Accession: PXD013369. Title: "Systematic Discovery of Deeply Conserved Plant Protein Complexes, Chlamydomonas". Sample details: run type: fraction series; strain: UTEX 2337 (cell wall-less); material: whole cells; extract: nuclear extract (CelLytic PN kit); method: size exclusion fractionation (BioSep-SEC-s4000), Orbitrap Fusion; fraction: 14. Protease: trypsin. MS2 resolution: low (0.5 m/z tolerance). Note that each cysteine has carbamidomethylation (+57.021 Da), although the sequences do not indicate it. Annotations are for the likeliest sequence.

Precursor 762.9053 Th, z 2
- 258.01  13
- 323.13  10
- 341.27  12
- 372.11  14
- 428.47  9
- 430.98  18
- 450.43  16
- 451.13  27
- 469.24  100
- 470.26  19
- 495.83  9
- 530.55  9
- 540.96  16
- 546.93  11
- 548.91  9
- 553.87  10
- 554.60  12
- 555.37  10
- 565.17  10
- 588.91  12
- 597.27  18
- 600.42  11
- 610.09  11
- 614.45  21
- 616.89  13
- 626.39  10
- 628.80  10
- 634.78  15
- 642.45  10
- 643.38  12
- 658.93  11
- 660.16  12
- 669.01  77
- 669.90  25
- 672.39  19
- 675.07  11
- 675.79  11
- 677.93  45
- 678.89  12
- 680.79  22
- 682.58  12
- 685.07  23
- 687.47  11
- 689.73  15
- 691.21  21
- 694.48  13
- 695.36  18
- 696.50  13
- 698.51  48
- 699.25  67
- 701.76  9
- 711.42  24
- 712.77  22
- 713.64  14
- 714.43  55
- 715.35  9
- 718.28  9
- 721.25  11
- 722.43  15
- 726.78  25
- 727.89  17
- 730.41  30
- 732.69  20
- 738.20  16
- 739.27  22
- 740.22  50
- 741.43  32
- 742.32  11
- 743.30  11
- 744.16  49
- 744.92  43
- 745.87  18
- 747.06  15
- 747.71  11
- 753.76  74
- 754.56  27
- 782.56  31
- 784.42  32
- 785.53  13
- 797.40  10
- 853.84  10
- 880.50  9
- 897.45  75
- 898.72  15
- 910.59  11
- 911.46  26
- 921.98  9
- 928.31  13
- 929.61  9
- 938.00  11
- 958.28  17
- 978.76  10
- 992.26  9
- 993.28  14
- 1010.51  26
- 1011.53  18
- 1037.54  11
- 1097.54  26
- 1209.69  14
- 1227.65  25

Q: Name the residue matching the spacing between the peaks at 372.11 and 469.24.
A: The gap comes to 97.13. The residue that fits is proline (P), residue mass 97.05.

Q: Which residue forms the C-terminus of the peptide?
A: That is lysine (K).

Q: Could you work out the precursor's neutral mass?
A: 1523.796 Da, obtained as 2 × (m/z − 1.00728).

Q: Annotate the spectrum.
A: y4 372.11 | y5 +P 469.24 | y6 +K 597.27 | y7 +N 711.42 | y8 +A 782.56 | y9 +D 897.45 | y10 +I 1010.51 | y11 +S 1097.54 | y13^2 +QE 677.93 | p-18^2 753.76 | y5 13C 470.26 | y10 13C 1011.53

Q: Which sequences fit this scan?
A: AVQESIDANKPPGAK
Certainty: high

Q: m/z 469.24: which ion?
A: It is y5 at m/z 469.24: the last 5 residues (PPGAK), charge 1+.